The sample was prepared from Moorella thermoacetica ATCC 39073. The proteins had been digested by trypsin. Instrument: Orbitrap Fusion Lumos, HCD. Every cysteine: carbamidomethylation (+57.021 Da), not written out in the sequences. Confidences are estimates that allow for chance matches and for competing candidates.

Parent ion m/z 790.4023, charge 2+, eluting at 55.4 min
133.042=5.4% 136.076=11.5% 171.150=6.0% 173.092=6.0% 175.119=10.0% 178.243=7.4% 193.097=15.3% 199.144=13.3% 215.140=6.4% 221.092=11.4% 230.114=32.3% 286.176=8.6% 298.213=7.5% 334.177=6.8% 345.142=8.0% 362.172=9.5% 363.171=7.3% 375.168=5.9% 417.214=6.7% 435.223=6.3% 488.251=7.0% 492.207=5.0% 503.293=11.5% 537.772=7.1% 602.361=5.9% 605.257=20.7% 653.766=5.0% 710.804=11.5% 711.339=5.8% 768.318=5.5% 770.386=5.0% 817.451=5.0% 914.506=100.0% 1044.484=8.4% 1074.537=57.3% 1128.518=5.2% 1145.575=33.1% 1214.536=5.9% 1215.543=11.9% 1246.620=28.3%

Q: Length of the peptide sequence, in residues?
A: It contains 15 residues.

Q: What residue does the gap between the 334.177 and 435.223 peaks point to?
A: The gap is 101.046, which matches threonine (T), residue mass 101.048.

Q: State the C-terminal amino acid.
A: Arginine, symbol R.

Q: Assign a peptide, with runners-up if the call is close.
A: GYLTACPTNVGTGLR
Est. probability: 0.99
Next best: none

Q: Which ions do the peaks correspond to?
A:
175.119,y_1
503.293,y_5
602.361,y_6
817.451,y_8
914.506,y_9
1074.537,y_10
537.772,y_10++
1145.575,y_11
1246.620,y_12
221.092,b_2
334.177,b_3
435.223,b_4
417.214,b_4-H2O
488.251,b_5-H2O
193.097,a_2
173.092,int TA
215.140,int LT
286.176,int LTA
133.042,imm. C(cam)
136.076,imm. Y

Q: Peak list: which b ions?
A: b2, b3 and b4.